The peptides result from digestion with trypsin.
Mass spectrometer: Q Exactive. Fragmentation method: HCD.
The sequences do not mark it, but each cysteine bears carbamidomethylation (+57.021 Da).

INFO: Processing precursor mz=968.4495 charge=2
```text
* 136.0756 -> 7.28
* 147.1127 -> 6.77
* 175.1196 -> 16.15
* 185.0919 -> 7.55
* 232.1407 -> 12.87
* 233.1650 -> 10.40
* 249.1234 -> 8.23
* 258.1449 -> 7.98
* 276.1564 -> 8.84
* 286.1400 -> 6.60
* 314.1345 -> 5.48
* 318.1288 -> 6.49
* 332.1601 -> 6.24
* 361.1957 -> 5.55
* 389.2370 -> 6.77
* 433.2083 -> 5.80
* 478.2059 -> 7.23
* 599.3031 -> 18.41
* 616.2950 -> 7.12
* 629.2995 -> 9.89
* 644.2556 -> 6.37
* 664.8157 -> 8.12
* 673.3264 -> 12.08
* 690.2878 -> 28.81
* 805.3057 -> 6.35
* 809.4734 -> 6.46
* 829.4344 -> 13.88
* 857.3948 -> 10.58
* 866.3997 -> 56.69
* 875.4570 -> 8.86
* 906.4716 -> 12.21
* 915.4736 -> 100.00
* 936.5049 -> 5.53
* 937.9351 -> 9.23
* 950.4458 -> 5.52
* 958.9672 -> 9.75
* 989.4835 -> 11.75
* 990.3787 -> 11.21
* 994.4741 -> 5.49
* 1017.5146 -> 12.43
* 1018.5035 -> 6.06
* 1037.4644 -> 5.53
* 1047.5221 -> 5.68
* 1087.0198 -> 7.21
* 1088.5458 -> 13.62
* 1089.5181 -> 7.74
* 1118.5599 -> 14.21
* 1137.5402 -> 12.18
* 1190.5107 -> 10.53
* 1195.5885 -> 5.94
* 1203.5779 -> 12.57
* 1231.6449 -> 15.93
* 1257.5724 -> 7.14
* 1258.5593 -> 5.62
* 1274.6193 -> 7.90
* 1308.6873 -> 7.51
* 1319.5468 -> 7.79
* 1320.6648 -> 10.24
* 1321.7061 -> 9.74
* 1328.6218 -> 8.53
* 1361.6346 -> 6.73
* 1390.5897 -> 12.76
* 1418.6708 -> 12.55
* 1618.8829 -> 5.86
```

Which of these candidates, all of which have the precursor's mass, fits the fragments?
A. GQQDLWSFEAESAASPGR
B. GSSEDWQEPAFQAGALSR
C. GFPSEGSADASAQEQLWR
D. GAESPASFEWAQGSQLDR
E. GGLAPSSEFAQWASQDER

Candidate C.

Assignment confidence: secure
Ion assignments: 175.1196 is y1+ | 314.1345 is internal PSE | 332.1601 is internal FPS | 361.1957 is y2+ | 629.2995 is y11-NH3++ | 857.3948 is y16-H2O++ | 866.3997 is y16++ | 1017.5146 is y8+ | 1088.5458 is y9+ | 1203.5779 is y10+ | 1257.5724 is y11-NH3+ | 1274.6193 is y11+ | 1361.6346 is y12+ | 1418.6708 is y13+